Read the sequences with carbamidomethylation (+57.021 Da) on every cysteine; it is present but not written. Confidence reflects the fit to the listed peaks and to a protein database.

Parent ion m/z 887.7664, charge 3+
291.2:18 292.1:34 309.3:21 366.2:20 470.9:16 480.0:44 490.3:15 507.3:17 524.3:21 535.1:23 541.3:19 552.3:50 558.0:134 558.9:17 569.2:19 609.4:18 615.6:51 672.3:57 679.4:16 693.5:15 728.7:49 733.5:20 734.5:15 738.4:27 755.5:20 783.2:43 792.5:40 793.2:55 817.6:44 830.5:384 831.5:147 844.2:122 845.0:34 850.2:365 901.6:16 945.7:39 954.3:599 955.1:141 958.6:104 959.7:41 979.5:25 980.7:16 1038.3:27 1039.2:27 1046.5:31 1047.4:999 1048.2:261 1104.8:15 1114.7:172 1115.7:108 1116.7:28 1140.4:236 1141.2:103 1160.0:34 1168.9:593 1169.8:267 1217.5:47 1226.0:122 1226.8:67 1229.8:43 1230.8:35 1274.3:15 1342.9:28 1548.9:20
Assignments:
- y6, 733.5
- y7 +P, 830.5
- y8 +K, 958.6
- y10 +GV, 1114.7
- y10 2+, 558.0
- y11 +D, 1229.8
- y11 2+, 615.6
- y12 +L, 1342.9
- y12 2+, 672.3
- y13 2+ +I, 728.7
- y14 2+ +Q, 792.5
- y16 2+ +YC, 954.3
- y17 2+ +W, 1047.4
- y18 2+ +W, 1140.4
- y19 2+ +G, 1168.9
- y20 2+ +N, 1226.0
- y20 3+, 817.6
- y21 3+ +P, 850.2
- b6, 755.5
- b3-NH3, 309.3
- b4-NH3, 366.2
- b5-NH3, 552.3
- b6-NH3, 738.4
- y7 isotope, 831.5
- y8 isotope, 959.7
- y10 isotope, 1115.7
- y11 isotope, 1230.8
Match: NPNGWWYCQILDGVKPFKGWVP (very likely)
Modifications: only the fixed ones | Elemental formula: C128H177N31O30S | Protein: SH3 and PX domain-containing protein 2A (SH3PXD2A, Q5TCZ1) | Species: Homo sapiens | Measured neutral mass: 2660.277 Da | Order not shown by the fragments: Y7-C8, G13-V14, F17-P22

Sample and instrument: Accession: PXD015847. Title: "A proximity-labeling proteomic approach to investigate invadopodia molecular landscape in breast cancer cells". Sample from Homo sapiens. Sample details: strain: MDA-MB-231; material: cells; extract: avidin pulldown of biotinylated proteins. The proteins were cleaved with trypsin. The measurements were made on LTQ Orbitrap Velos. Fragments were measured at unit resolution, so match them within 0.5 m/z.